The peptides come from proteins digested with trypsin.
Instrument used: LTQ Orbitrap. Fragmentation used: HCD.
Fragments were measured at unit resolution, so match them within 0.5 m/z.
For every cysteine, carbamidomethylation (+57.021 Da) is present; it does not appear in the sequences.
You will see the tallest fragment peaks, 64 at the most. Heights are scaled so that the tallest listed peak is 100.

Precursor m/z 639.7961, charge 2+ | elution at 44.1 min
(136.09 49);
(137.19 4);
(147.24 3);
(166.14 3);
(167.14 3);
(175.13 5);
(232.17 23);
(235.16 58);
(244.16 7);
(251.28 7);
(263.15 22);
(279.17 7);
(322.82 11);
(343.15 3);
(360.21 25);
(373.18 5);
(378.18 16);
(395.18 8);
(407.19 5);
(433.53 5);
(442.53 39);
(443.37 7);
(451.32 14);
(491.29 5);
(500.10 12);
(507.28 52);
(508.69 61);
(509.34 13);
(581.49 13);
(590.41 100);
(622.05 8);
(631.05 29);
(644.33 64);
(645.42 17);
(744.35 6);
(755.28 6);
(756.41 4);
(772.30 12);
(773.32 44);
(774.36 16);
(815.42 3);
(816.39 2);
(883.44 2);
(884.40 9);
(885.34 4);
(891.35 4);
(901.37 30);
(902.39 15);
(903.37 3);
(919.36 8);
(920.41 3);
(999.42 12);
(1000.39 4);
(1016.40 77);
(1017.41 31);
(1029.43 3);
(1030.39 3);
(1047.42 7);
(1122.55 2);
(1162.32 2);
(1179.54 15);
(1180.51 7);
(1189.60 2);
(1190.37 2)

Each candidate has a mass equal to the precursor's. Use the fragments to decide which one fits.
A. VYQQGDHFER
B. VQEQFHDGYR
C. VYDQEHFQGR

Best fit: C
How many b and y ions match? 7 for A, 6 for B and 18 for C.

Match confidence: confident, 99%
Peak annotations:
136.09 → imm Y
175.13 → y1
232.17 → y2
235.16 → a2
263.15 → b2
322.82 → y5^2
343.15 → y3-NH3
360.21 → y3 or b3-H2O
378.18 → b3
451.32 → y7^2 or b7-H2O^2
507.28 → y4
508.69 → y8^2
581.49 → y9-H2O^2
590.41 → y9^2
631.05 → p-H2O^2
644.33 → y5
645.42 → y5+i
744.35 → a6
772.30 → b6
773.32 → y6
774.36 → y6+i
883.44 → y7-H2O
884.40 → y7-NH3
885.34 → y7-NH3+i
901.37 → y7 or b7-H2O
919.36 → b7
920.41 → b7+i
999.42 → y8-NH3
1000.39 → y8-NH3+i
1016.40 → y8
1017.41 → y8+i
1029.43 → b8-H2O
1047.42 → b8
1179.54 → y9
1180.51 → y9+i